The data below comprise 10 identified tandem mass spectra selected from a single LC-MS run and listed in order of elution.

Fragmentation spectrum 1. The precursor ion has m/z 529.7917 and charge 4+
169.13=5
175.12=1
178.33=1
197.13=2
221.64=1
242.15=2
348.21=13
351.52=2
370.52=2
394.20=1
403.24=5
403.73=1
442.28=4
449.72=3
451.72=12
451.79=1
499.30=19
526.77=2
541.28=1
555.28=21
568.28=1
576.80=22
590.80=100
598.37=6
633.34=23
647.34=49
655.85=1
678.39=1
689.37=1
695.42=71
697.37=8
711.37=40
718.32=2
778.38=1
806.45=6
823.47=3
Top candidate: RGRPSAQQGGGGAIQPVGPVAR
How sure: 0.90
Calculated mass: 2115.1410 Da
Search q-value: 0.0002
Order not fixed by the main ion series: R1-G11, P19-A21
Identified fragments: y1 175.12; y4 442.28; y4++ 221.64; y5 499.30; y6 598.37; y7 695.42; y7++ 348.21; y8 823.47; b11++ 526.77; b11+++ 351.52; b12++ 555.28; b12+++ 370.52; b13++ 590.80; b13+++ 394.20; b14++ 647.34; b15++ 711.37; y7-NH3 678.39; y8-NH3 806.45; y8-NH3++ 403.73; int. PV-CO 169.13; int. PV 197.13; int. IQ 242.15

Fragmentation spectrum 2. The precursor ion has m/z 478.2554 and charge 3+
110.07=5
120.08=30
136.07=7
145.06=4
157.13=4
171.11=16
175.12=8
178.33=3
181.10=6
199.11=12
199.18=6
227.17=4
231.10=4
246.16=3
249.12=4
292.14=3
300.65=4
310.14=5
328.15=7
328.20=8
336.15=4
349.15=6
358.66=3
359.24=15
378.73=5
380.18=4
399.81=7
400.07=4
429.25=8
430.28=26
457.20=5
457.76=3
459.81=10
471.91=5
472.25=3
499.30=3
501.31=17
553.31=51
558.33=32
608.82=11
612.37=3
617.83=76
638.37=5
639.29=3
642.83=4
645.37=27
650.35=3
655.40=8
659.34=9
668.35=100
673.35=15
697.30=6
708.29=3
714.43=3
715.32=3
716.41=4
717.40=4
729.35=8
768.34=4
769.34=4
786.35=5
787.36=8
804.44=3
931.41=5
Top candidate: PTEFTTTPAGVRR
How sure: 0.99
Calculated mass: 1431.7470 Da
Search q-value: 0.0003
Order not fixed by the main ion series: F4-T5, P8-R12
Identified fragments: y1 175.12; y6 655.40; y6++ 328.20; y7++ 378.73; y8++ 429.25; y10++ 553.31; y11++ 617.83; y12++ 668.35; b2 199.11; b3 328.15; y6-NH3 638.37; y11-H2O++ 608.82; y12-H2O++ 659.34; b2-H2O 181.10; b3-H2O 310.14; b4-H2O 457.20; a2 171.11; precursor-H2O+++ 472.25; int. TE 231.10; int. FT 249.12; F immonium 120.08
Probably mixed in: FGSHQASASGAALRA (3+), giving y2 246.16; y3 359.24; y4 430.28; y5 501.31; y6 558.33; y7 645.37; b7 715.32; b8 786.35

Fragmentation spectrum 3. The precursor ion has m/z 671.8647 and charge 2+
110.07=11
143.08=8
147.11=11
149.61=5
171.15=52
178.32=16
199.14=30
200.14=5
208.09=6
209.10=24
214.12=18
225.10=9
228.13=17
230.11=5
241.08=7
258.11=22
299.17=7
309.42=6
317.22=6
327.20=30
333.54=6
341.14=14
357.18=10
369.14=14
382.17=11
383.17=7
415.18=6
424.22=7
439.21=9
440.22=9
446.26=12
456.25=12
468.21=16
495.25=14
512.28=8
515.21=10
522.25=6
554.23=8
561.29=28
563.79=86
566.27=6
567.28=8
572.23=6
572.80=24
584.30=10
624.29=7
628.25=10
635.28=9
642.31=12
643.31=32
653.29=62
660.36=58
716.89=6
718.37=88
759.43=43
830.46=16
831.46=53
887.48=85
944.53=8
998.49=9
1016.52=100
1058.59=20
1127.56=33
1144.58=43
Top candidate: VVQEGAVVDEAVK
How sure: 0.99
Calculated mass: 1341.7140 Da
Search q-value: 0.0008
Protein's organism: Rhodotorula toruloides
Order not fixed by the main ion series: A11-V12
Identified fragments: y1 147.11; y3 317.22; y4 446.26; y5 561.29; y6 660.36; y7 759.43; y8 830.46; y9 887.48; y10 1016.52; y11 1144.58; y11++ 572.80; b2 199.14; b3 327.20; b4 456.25; b6 584.30; y11-NH3 1127.56; y11-H2O++ 563.79; b5-H2O 495.25; b6-NH3 567.28; a2 171.15; int. VQ-CO 200.14; int. VQ 228.13; int. QE-CO 230.11; int. QE 258.11; int. VQE 357.18; int. VDEA 415.18

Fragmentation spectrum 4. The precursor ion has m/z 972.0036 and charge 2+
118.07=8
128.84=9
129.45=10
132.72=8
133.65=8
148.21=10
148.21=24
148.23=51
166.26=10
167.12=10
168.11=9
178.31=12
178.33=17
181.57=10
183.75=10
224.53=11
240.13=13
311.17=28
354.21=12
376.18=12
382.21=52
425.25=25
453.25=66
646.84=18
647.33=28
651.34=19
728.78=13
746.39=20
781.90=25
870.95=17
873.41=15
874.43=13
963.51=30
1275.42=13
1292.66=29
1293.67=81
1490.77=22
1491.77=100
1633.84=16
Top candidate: APAAAAPTPPPKPDVWGDGK
How sure: 0.90
Calculated mass: 1941.9949 Da
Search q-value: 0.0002
Order not fixed by the main ion series: A1-A3, P7-T8, P9-K12, P13-W16, G17-K20
Identified fragments: y4 376.18; y8 873.41; y12 1292.66; y12++ 646.84; y14 1490.77; b3 240.13; b4 311.17; b5 382.21; b6 453.25; b8 651.34; a6 425.25; precursor-NH3++ 963.51; y12++ isotope 647.33

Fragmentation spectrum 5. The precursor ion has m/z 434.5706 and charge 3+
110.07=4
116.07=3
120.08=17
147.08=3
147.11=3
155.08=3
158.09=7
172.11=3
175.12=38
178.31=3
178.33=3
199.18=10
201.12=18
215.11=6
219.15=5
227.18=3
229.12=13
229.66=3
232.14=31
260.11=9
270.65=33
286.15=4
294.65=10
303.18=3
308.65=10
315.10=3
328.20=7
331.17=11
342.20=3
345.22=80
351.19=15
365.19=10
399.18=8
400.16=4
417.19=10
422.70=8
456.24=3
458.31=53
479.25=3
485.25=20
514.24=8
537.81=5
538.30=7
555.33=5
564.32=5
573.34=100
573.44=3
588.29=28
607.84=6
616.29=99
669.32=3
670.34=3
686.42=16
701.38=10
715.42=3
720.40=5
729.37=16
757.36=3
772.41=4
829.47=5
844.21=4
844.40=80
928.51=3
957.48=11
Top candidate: SSRPGMLDILGR
How sure: 0.99
Calculated mass: 1300.6922 Da
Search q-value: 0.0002
Order not fixed by the main ion series: P4-G5
Identified fragments: y1 175.12; y2 232.14; y3 345.22; y4 458.31; y4++ 229.66; y5 573.34; y6 686.42; y10++ 564.32; y11++ 607.84; b3 331.17; b5 485.25; b6 616.29; b6++ 308.65; b7 729.37; b7++ 365.19; b8 844.40; b8++ 422.70; b9 957.48; b9++ 479.25; y1-NH3 158.09; y2-NH3 215.11; y3-NH3 328.20; y5-H2O 555.33; a2 147.08; a3 303.18; a6 588.29; a7 701.38; int. PG 155.08; int. IL-CO 199.18; int. LD-CO 201.12; int. IL 227.18; int. LD 229.12; int. LDI 342.20; int. PGMLD 514.24

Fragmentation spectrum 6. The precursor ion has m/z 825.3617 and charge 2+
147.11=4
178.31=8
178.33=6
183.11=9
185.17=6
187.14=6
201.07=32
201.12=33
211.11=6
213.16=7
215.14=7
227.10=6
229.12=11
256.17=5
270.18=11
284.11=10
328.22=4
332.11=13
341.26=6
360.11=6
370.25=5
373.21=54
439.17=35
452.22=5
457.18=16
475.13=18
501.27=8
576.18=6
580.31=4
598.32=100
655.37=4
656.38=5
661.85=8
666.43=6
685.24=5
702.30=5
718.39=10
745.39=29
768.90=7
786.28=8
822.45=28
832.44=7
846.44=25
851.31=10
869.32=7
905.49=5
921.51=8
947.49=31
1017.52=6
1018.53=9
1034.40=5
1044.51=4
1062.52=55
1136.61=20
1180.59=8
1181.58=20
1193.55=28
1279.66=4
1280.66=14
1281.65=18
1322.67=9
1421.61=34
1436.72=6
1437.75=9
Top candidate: EVC[Nethylmaleimide]MDTTFPGAPEK
How sure: 0.99
Calculated mass: 1648.7113 Da
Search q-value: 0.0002
Order not fixed by the main ion series: E1-V2, G10-A11, P12-E13
Identified fragments: y1 147.11; y3 373.21; y5 501.27; y6 598.32; y7 745.39; y8 846.44; y9 947.49; y10 1062.52; y11 1193.55; y12 1421.61; b2 229.12; b3 457.18; y6-H2O 580.31; y12-H2O++ 702.30; b2-H2O 211.11; b3-H2O 439.17; b5-H2O 685.24; b6-H2O 786.28; b8-H2O 1034.40; a2 201.12; int. PE 227.10; int. C[Nethylmaleimide]M-CO 332.11; int. C[Nethylmaleimide]M 360.11; int. PGAPE 452.22; int. C[Nethylmaleimide]MD 475.13; int. C[Nethylmaleimide]MDT 576.18

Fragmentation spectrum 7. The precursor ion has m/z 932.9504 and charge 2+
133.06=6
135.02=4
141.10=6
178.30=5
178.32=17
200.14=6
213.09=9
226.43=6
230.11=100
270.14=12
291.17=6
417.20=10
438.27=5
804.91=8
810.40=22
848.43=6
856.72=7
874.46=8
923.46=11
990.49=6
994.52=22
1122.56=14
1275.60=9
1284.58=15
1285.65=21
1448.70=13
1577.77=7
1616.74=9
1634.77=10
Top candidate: STVEYYQAIYQEVGSK
How sure: 0.90
Calculated mass: 1863.8891 Da
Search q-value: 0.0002
Order not fixed by the main ion series: S1-V3, A8-I9, Y10-V13, G14-K16
Identified fragments: y3 291.17; y7 810.40; y9 994.52; y10 1122.56; y11 1285.65; y12 1448.70; y13 1577.77; b4 417.20; b3-H2O 270.14

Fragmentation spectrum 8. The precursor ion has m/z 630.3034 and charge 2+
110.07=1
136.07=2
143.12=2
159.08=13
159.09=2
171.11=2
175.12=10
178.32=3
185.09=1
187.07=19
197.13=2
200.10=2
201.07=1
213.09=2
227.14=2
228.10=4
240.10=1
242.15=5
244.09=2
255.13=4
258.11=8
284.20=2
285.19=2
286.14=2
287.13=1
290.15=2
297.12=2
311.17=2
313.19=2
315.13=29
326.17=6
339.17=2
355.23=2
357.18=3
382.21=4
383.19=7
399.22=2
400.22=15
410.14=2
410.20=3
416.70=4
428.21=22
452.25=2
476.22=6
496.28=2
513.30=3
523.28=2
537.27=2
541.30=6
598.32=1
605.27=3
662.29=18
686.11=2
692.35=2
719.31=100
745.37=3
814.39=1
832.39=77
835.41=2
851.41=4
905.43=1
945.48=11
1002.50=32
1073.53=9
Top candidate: DAAGLLGGEWDR
How sure: 0.99
Calculated mass: 1258.5942 Da
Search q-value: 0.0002
Order not fixed by the main ion series: D1-A2
Identified fragments: y1 175.12; y2 290.15; y3 476.22; y4 605.27; y5 662.29; y6 719.31; y7 832.39; y7++ 416.70; y8 945.48; y9 1002.50; y10 1073.53; y10++ 537.27; b2 187.07; b3 258.11; b4 315.13; b5 428.21; b6 541.30; b7 598.32; y7-H2O 814.39; b3-H2O 240.10; b4-H2O 297.12; b5-H2O 410.20; b6-H2O 523.28; a2 159.08; a4 287.13; a5 400.22; a6 513.30; int. GL-CO 143.12; int. GL 171.11; int. AAG 200.10; int. AGL 242.15; int. GGE 244.09; int. GLL 284.20; int. AAGL 313.19; int. AGLL 355.23; int. LGGE 357.18; W immonium 159.09

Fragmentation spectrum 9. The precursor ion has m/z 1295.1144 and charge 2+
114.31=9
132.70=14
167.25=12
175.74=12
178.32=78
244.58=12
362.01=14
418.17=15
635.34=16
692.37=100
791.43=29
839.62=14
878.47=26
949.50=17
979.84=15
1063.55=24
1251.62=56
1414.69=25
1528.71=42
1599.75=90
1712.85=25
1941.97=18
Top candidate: VTNMAMQTIANYGMNASVGPLSYR
How sure: 0.99
Calculated mass: 2588.2185 Da
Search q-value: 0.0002
Order not fixed by the main ion series: V1-M6, Q7-T8, G13-M14, P20-R24
Identified fragments: y5 635.34; y6 692.37; y7 791.43; y8 878.47; y9 949.50; y10 1063.55; y12 1251.62; y13 1414.69; y14 1528.71; y15 1599.75; y16 1712.85; y18 1941.97; int. TNMA 418.17

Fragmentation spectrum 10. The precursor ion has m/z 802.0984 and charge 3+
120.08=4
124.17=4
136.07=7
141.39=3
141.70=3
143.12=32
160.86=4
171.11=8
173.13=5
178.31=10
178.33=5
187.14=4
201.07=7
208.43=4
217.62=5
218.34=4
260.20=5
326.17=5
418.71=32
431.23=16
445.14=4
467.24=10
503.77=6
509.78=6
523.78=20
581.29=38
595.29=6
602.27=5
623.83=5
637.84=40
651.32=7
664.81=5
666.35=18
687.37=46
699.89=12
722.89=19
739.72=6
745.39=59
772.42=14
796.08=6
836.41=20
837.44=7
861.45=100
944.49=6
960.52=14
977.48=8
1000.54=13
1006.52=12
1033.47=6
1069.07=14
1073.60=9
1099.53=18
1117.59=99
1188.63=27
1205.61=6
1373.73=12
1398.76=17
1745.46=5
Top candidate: AVPHRPGYQPLDLVPLYC[Nethylmaleimide]LK
How sure: 0.99
Calculated mass: 2403.2773 Da
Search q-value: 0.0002
Protein's organism: Rhodotorula toruloides
Order not fixed by the main ion series: A1-V2, R5-Q9, P10-L11, P15-L16, Y17-C18, L19-K20
Identified fragments: y2 260.20; y4 651.32; y6 861.45; y6++ 431.23; y7 960.52; y8 1073.60; y9 1188.63; y11 1398.76; y11++ 699.89; y16++ 1000.54; y17++ 1069.07; y18++ 1117.59; y18+++ 745.39; b2 171.11; b9 1006.52; b9++ 503.77; b12++ 666.35; b13++ 722.89; b14++ 772.42; a2 143.12; int. PLD 326.17; Y immonium 136.07

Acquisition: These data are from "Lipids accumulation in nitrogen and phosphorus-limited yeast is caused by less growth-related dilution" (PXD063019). Species in the dataset: Yarrowia lipolytica and Rhodotorula toruloides. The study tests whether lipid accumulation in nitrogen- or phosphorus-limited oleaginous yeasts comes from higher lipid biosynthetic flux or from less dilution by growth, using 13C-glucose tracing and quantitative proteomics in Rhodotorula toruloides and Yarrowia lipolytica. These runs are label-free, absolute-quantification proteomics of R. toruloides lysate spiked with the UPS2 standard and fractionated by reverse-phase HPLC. The sample: strain: IFO0880; material: cells; method: label-free data-dependent acquisition, Orbitrap Fusion Lumos. Protease used: trypsin. Fragmentation used: HCD.